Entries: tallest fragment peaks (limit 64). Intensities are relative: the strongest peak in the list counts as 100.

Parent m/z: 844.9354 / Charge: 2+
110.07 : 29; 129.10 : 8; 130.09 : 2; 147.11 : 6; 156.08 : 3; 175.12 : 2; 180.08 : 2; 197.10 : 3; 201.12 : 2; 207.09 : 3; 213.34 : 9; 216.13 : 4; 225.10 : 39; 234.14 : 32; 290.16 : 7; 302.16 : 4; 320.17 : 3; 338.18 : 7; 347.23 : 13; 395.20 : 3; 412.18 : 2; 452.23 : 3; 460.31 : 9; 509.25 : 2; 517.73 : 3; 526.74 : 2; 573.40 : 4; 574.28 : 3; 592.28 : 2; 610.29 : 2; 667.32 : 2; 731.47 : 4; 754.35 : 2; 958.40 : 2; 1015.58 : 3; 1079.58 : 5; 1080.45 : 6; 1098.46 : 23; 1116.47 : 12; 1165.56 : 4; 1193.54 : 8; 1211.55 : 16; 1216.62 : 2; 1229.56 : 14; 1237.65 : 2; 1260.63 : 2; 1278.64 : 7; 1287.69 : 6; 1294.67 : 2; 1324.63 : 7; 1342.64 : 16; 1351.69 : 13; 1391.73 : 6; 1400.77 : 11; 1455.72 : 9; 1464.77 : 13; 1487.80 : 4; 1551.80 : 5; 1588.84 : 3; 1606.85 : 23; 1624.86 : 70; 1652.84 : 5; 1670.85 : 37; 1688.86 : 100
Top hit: HSLGGGTGSGM[Oxidation]GTLLISK [50%]; HSLGGGTGSGM[Oxidation]GTLLLSK [50%]
Observed mass: 1687.856 Da
Peak identities, assuming the first:
110.07 → immonium H
129.10 → y1-H2O
130.09 → y1-NH3
147.11 → y1
197.10 → a2
201.12 → int(SL)
207.09 → b2-H2O
216.13 → y2-H2O
225.10 → b2
234.14 → y2
320.17 → b3-H2O
338.18 → b3
347.23 → y3
395.20 → b4
452.23 → b5
460.31 → y4
509.25 → b6
573.40 → y5
592.28 → b7-H2O
610.29 → b7
667.32 → b8
731.47 → y7
754.35 → b9
958.40 → b11
1015.58 → y11-CH4SO
1079.58 → y11
1098.46 → b13-H2O
1116.47 → b13
1165.56 → b14-CH4SO
1211.55 → b14-H2O
1229.56 → b14
1237.65 → y13
1278.64 → b15-CH4SO
1287.69 → y15-CH4SO
1294.67 → y14
1324.63 → b15-H2O
1342.64 → b15
1351.69 → y15
1391.73 → b16-CH4SO
1400.77 → y16-CH4SO
1455.72 → b16
1464.77 → y16
1487.80 → y17-CH4SO
1551.80 → y17
1688.86 → precursor

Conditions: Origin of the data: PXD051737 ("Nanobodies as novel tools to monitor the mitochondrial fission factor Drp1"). Species sampled: Homo sapiens. Experimental condition: strain: U2OS; material: cell lysate pull-down (bound fraction); extract: nanotrap immunoprecipitation. Proteins were proteolysed with trypsin. Instrument used: Q Exactive HF. These are deconvoluted peaks, so an ion of higher charge, the precursor included, can appear at its 1+ m/z.